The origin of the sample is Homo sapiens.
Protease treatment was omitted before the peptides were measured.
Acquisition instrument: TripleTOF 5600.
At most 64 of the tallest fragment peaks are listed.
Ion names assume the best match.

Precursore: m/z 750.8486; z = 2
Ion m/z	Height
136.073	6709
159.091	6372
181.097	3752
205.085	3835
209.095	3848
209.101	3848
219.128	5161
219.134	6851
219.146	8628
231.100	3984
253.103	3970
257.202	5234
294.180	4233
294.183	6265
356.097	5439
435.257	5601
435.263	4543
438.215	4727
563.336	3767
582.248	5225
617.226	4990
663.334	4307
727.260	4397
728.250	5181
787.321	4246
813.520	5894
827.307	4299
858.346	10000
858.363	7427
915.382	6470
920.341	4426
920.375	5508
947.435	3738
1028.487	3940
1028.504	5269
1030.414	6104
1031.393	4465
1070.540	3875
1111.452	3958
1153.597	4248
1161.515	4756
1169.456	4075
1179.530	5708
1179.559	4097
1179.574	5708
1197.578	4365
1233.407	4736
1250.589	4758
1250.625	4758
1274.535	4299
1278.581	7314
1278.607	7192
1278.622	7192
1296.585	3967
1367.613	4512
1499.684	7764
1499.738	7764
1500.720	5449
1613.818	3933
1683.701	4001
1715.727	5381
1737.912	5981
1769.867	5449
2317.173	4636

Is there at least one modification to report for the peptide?
No modifications to list.

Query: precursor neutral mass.
It is 1499.683 Da, since (m/z − 1.00728) × 2 gives that value.

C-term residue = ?
Aspartate, D.

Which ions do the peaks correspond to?
y2 at 205.085, b2-18 at 209.095, b4-18 at 435.263, b5-18 at 563.336, y8 at 920.341, y9-18 at 1030.414, y9-17 at 1031.393, y10 at 1161.515, b10-18 at 1179.530, b10 at 1197.578, y11 at 1274.535, b11-18 at 1278.581, b11 at 1296.585, b12 at 1367.613

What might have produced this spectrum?
EPIIQNFCHDVAD
ID confidence: confident

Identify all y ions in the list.
y2, y8, y10 and y11.